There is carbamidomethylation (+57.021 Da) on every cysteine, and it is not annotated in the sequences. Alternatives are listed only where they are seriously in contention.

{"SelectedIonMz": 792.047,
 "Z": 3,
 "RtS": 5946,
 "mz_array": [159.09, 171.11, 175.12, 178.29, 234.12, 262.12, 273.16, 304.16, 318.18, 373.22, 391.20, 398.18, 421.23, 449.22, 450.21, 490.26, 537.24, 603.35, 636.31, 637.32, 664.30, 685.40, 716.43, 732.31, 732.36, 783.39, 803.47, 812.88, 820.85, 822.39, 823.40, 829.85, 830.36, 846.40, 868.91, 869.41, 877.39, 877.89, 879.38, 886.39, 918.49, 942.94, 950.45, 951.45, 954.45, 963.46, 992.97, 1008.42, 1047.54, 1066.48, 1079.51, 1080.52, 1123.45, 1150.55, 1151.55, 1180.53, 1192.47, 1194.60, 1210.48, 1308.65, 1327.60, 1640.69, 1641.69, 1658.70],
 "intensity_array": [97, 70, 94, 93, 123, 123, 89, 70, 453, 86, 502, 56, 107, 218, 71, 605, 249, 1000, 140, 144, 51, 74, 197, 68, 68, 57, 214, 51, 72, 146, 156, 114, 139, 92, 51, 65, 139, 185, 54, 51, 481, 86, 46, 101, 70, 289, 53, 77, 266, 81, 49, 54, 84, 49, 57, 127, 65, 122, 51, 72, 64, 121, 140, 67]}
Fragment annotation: 159.09 (imm(W)) | 171.11 (b2) | 175.12 (y1) | 234.12 (internal NF-CO) | 262.12 (internal NF) | 304.16 (y2) | 318.18 (b3) | 391.20 (y3) | 398.18 (internal PWN) | 421.23 (a4) | 449.22 (b4) | 490.26 (y4) | 603.35 (y5) | 716.43 (y6) | 732.31 (internal PWNGYN) | 732.36 (b6) | 803.47 (y7) | 846.40 (b7) | 886.39 (b8-NH3) | 918.49 (y8) | 954.45 (y16-H2O^2) | 963.46 (y16^2) | 1047.54 (y9) | 1066.48 (b9) | 1180.53 (b10) | 1194.60 (y10) | 1308.65 (y11) | 1327.60 (b11) | 1640.69 (b14-H2O) | 1641.69 (b14-H2O+i) | 1658.70 (b14)
Interpretation: VAFMPWNGYNFEDSILVSER
P(correct): 99%
PTMs: none
Monoisotopic mass: 2373.1100 Da
Intensity explained: 67%
Bond coverage: 16 of 19
From protein: DNA-directed RNA polymerase subunit beta (rpoB, P0A8V4)
Neutral mass: 2373.119 Da

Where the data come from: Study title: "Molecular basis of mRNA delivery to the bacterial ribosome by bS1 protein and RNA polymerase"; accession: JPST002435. The analysed material came from Escherichia coli. The sample: fraction: peptide SEC fraction 10. Cleaved with trypsin. MS2 spectra: HCD, acquired on Orbitrap Fusion Lumos.